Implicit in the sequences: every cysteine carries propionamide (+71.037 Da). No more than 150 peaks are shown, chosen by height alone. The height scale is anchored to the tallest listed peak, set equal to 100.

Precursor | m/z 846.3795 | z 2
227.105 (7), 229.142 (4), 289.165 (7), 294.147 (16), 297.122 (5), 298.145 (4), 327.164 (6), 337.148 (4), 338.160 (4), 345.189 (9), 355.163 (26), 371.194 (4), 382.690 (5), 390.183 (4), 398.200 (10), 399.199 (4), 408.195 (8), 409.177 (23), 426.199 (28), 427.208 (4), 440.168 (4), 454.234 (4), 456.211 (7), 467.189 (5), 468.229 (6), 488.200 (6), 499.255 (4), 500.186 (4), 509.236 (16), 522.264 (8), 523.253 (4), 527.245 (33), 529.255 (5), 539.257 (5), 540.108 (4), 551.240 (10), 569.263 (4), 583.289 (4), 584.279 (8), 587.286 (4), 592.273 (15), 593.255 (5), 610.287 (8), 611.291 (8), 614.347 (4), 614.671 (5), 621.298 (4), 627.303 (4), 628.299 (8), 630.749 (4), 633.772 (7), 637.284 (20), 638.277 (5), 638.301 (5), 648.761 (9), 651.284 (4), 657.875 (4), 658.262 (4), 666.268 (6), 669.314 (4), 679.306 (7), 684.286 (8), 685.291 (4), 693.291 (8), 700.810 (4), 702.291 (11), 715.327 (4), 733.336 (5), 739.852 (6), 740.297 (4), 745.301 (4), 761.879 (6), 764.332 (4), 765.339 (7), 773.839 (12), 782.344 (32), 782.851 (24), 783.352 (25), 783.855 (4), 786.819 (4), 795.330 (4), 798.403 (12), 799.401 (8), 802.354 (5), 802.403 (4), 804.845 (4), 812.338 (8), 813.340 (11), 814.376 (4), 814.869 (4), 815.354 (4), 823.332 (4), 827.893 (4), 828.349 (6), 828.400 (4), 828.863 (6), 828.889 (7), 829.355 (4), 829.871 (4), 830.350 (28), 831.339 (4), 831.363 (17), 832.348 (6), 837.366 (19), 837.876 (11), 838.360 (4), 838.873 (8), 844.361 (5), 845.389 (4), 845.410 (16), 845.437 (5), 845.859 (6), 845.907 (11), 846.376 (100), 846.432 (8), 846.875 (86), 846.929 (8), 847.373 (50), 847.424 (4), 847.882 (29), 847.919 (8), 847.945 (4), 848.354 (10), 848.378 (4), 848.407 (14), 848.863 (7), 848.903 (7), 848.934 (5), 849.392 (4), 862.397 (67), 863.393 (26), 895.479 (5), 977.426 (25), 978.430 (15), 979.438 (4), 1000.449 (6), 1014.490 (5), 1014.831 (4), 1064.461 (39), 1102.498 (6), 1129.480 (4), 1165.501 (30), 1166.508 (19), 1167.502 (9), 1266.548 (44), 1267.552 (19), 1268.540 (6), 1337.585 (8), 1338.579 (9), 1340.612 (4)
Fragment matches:
294.147,y2
327.164,a4
337.148,b4-H2O
355.163,b4
398.200,a5
408.195,b5-H2O
409.177,y3
426.199,b5
509.236,b6-H2O
522.264,y4
527.245,b6
610.287,b7-H2O
628.299,b7
633.772,y11++
637.284,y5
715.327,b8
765.339,y6
773.839,y14-NH3++
782.344,y14++
782.851,y14++ isotope
783.352,y14++ 2nd isotope
783.855,y14++ 3rd isotope
798.403,y7-CH4SO
799.401,y7-CH4SO isotope
802.354,y15-NH3++
812.338,b9-H2O
814.376,p-CH4SO++
830.350,b9
837.366,p-H2O++
846.376,p++
846.875,p++ isotope
847.373,p++ 2nd isotope
847.882,p++ 3rd isotope
862.397,y7
863.393,y7 isotope
977.426,y8
978.430,y8 isotope
979.438,y8 2nd isotope
1064.461,y9
1165.501,y10
1166.508,y10 isotope
1167.502,y10 2nd isotope
1266.548,y11
1267.552,y11 isotope
1337.585,y12
1338.579,y12 isotope
Peptide matches:
  AGPEATTSDPQDLDM[+15.9949]K	99%
Calculated mass: 1690.7356 Da
Bond coverage: 12 of 15
Source protein: Paralemmin-1 (PALM, O75781)
Taxon: Homo sapiens
Cleavage: one end was not made by the enzyme
Order taken from the database: A1-G2, P3-E4, M15-K16

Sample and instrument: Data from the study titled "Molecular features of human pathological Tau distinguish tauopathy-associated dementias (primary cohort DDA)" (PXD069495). Species sampled: Homo sapiens. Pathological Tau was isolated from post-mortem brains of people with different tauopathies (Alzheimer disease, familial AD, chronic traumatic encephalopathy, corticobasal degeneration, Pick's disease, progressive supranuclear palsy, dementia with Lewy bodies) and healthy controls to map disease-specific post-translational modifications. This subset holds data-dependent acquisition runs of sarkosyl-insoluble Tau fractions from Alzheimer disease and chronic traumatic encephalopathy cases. The proteins were cleaved with trypsin. Instrument = timsTOF Pro.